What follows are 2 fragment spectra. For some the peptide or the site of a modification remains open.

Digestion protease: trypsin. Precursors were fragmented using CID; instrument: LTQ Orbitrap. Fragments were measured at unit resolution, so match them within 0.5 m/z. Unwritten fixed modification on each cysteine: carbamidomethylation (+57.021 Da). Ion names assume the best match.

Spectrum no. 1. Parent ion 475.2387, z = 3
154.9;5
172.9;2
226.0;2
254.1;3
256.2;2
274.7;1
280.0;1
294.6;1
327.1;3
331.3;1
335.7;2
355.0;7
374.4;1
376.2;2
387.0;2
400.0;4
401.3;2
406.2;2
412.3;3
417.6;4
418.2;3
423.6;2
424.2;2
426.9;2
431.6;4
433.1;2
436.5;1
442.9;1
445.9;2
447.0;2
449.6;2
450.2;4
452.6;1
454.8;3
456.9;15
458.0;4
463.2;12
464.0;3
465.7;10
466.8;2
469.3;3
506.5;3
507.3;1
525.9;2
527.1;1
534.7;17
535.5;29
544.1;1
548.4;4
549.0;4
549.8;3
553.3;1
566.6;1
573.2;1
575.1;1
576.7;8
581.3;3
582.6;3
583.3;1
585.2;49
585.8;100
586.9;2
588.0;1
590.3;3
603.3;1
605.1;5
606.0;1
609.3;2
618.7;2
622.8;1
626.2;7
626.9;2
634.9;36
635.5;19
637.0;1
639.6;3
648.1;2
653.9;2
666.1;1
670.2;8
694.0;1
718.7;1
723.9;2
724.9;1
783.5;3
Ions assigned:
y6: 670.2
y8 2+ +N(+0.98)I: 449.6
y10 2+ +GN: 535.5
y11 2+ +T: 585.8
y12 2+ +V: 634.9
b2 +GP: 154.9
b3 +V: 254.1
b4 +T: 355.0
y11-H2O 2+: 576.7
a3: 226.0
Call: GPVTGNN(+0.98)ISHANNK
Probability correct: 45%
Competing matches: GPVTGN(+0.98)NISHANNK (45%); GPVTGNNISHANNK as its M+1 isotope (5%)

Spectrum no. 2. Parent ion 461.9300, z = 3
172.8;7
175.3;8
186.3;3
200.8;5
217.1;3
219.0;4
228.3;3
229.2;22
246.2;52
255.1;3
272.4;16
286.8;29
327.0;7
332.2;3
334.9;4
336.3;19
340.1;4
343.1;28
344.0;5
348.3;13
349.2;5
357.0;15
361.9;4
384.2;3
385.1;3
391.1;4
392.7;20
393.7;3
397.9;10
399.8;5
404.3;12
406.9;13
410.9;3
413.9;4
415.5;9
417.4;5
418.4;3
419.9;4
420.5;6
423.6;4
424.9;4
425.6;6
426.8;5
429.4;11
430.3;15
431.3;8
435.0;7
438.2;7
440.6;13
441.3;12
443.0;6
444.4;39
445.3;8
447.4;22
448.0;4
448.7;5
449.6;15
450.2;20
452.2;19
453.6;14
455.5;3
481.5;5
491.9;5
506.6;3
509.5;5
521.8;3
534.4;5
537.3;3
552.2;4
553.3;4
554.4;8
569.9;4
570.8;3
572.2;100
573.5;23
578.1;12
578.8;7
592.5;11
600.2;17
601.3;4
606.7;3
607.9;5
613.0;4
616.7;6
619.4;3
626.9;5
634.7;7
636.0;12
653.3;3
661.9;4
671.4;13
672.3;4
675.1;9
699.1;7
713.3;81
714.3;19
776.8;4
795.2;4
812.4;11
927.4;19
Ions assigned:
y4 2+: 229.2
y5 +N(+0.98): 572.2
y5 2+: 286.8
y6 +V: 671.4
y6 2+: 336.3
y7 2+ +I: 392.7
y8 2+ +N: 450.2
y9 3+ +E: 343.1
y10 2+ +R: 592.5
b5: 600.2
b6 +I: 713.3
b7 +V: 812.4
b7 2+: 406.9
b8 +N(+0.98): 927.4
b3-NH3: 340.1
b6-H2O 2+: 348.3
b5 M+1: 601.3
y6 M+1: 672.3
b6 M+1: 714.3
Call: TVRENIVN(+0.98)GKPR
Probability correct: 98%
Elemental formula: C58H102N20O19; Calculated monoisotopic mass: 1382.7630 Da